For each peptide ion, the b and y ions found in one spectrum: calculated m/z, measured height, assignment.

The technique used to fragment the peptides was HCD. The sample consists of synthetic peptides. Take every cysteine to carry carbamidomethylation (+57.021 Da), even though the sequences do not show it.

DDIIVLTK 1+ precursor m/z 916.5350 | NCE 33
147.113 7 y1
231.061 5 b2
248.160 19 y2
344.145 100 b3
361.245 29 y3
457.229 82 b4
460.313 24 y4
556.298 36 b5
573.397 6 y5
669.382 4 b6
686.481 4 y6
770.429 2 b7
801.508 1 y7

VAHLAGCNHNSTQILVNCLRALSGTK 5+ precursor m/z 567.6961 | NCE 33
147.113 12 y1
171.113 2 b2
248.160 4 y2
305.182 6 y3
308.172 27 b3
366.722 1 y7 2+
387.845 1 b11 3+
392.214 9 y4
412.198 1 b8 2+
421.256 11 b4
421.528 1 b12 3+
423.264 2 y8 2+
444.587 1 y12 3+
480.727 4 b9 2+
492.293 10 b5
503.279 7 y9 2+
505.298 1 y5
537.749 16 b10 2+
549.314 3 b6
560.301 63 y10 2+
576.335 2 y6
581.265 16 b11 2+
609.835 100 y11 2+
631.788 17 b12 2+
666.377 80 y12 2+
695.818 40 b13 2+
709.345 2 b7
722.919 22 y13 2+
732.436 3 y7
752.360 9 b14 2+
786.948 2 y14 2+
823.388 1 b8
845.520 3 y8
960.447 1 b9
1005.551 3 y9
1006.539 1 y18 2+
1119.594 7 y10
1218.662 2 y11

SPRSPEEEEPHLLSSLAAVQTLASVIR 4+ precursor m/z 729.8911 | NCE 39
175.119 100 y1
185.092 35 b2
288.203 11 y2
387.271 7 y3
474.303 34 y4
545.341 73 y5
638.284 53 b11 2+
658.425 50 y6
694.826 46 b12 2+
751.368 35 b13 2+
759.472 62 y7
794.884 20 b14 2+
838.400 16 b15 2+
887.531 30 y8
894.942 12 b16 2+
930.460 32 b17 2+
965.979 21 b18 2+
1041.448 27 b9
1079.542 21 b20 2+

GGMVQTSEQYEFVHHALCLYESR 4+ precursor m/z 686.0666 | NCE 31
115.050 5 b2
175.119 18 y1
246.091 100 b3
262.151 41 y2
345.159 30 b4
391.194 18 y3
414.189 6 y6 2+
554.257 38 y4
554.268 38 y13 3+
574.265 5 b6
574.779 31 y9 2+
643.309 48 y10 2+
667.341 22 y5
692.843 17 y11 2+
723.334 13 y17 3+
757.016 8 y18 3+
766.377 53 y12 2+
827.372 42 y6
827.372 42 b21 3+
830.899 62 y13 2+
912.430 75 y14 2+
940.456 33 y7
976.460 22 y15 2+
1011.493 50 y8
1040.981 14 y16 2+
1084.497 35 y17 2+
1094.501 6 b19 2+
1135.021 41 y18 2+
1148.552 43 y9
1285.611 20 y10

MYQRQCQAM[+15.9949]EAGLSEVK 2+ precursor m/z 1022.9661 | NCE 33
147.113 49 y1
246.181 100 y2
462.256 81 y4
575.340 12 y5
579.271 16 b4
607.249 13 b9 2+
632.361 51 y6
671.771 21 b10 2+
703.398 45 y7
735.800 39 b12 2+
832.441 11 y8
867.360 15 b6
900.379 13 b15 2+
995.419 33 b7
1066.456 51 b8
1213.491 13 b9